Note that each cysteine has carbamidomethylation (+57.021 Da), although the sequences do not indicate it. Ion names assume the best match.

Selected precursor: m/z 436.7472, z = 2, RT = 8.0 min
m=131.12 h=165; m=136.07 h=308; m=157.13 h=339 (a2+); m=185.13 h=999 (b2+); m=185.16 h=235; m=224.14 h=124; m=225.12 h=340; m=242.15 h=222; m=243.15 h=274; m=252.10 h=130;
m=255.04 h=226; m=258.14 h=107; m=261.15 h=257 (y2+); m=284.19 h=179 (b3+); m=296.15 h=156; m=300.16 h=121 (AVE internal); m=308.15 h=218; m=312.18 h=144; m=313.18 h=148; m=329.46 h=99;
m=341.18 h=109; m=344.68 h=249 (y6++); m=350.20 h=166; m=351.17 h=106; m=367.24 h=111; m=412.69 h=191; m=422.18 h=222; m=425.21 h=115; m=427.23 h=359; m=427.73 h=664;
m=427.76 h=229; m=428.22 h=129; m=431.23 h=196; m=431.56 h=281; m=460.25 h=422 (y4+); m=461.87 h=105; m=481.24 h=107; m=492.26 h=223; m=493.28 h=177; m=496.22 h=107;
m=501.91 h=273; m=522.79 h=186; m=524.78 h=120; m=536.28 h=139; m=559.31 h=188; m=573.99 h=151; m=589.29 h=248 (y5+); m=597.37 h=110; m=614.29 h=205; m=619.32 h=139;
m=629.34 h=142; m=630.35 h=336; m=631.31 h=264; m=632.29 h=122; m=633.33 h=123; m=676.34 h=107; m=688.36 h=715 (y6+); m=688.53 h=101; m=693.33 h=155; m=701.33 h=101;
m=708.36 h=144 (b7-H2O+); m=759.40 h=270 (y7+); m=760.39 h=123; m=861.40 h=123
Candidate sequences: {"IAVEAQNK": "99%"}
Calculated monoisotopic mass: 871.4763 Da | Bonds covered: 5 of 7 | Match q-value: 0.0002 | Source protein: Nucleoprotein TPR (TPR, P12270) | Location: 1074-1081 | Species: Homo sapiens | Observed mass: 871.480 Da | Residues the ladder does not order: A5-Q6, N7-K8

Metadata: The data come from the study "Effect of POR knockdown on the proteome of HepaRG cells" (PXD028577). Sample source (organism): Homo sapiens. The enzyme used for digestion was trypsin. Instrument | 6550 iFunnel Q-TOF LC/MS.